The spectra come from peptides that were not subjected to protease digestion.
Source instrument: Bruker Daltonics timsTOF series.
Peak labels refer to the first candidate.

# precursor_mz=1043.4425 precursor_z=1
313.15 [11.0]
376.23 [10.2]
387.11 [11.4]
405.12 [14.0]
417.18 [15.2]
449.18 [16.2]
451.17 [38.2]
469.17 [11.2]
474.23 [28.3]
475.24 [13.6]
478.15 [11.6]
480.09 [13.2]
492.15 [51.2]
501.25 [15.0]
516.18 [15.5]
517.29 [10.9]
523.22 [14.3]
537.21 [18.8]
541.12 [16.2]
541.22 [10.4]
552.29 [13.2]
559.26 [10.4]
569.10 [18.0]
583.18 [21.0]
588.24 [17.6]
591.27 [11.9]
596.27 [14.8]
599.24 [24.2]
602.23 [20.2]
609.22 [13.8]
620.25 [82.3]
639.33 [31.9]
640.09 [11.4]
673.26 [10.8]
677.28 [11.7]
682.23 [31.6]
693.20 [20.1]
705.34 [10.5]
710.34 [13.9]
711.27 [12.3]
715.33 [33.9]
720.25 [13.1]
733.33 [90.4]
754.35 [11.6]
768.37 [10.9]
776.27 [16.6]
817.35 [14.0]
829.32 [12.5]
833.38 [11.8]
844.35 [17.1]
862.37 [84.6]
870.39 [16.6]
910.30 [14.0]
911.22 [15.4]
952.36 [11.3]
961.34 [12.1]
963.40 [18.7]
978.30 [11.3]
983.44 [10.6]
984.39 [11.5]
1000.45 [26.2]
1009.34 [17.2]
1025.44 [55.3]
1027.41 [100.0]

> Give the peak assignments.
{"y4": 552.29, "y5 +S": 639.33, "y6 +D": 754.35, "b4": 405.12, "b5 +S": 492.15, "b6 +K": 620.25, "b7 +L": 733.33, "b8 +E": 862.37, "b4-H2O": 387.11, "b6-H2O": 602.23, "b7-H2O": 715.33, "b8-H2O": 844.35, "a7": 705.34, "precursor-H2O": 1025.44}

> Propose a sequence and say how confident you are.
SSDDSKLEY 0.99

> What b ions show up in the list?
b4, b5, b6, b7 and b8.

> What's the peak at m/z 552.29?
The ion y4 accounts for m/z 552.29: the last 4 residues (KLEY), charge 1+.

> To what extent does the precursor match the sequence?
The mass error is -9.8 ppm, as the calculated m/z is 1043.4528.

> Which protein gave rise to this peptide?
Arf-GAP with coiled-coil, ANK repeat and PH domain-containing protein 2 (ACAP2, Q15057), residues 251 to 259.